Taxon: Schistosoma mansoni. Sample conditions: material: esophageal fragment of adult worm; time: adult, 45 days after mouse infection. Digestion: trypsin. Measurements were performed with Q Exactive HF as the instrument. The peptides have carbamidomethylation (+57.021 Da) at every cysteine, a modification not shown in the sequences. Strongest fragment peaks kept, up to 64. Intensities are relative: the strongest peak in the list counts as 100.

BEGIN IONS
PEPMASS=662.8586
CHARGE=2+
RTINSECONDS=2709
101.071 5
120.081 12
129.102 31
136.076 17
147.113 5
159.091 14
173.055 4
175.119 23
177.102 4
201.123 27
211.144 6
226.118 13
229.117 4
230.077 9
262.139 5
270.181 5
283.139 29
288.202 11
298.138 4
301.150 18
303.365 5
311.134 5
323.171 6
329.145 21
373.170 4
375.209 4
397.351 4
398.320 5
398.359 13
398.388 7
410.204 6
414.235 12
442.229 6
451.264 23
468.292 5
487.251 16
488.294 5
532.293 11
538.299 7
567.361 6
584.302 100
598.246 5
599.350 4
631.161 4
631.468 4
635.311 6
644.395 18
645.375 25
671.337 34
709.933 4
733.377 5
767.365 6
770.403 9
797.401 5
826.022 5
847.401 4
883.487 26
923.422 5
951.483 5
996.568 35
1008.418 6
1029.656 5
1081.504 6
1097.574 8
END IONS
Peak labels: 262.14 y(2), 487.25 y(4), 584.30 y(5), 671.34 y(6), 770.40 y(7), 883.49 y(8), 996.57 y(9), 173.06 b(2), 230.08 b(3), 329.15 b(4), 442.23 b(5), 373.17 y(3)-NH3, 311.13 b(4)-H2O, 301.15 a(4), 414.24 a(5), 270.18 internal GVI, 323.17 internal PPQ, 410.20 internal SPPQ, 451.26 internal PPQK, 101.07 imm Q
Best candidate: GDGVILVSPPQKD
Chance of being right: 0.99
PTMs: none | Elemental formula: C58H97N15O20 | Calculated mass: 1323.7034 Da | Error: -0.6 ppm | Cleavages seen: 9 of 12 | Source protein: U6 snRNA-associated Sm-like protein LSm3 (LSM3, G4V9Z3) | Protein's organism: Schistosoma mansoni | Observed mass: 1323.703 Da | Residues the ladder does not order: G1-D2, P10-Q11, K12-D13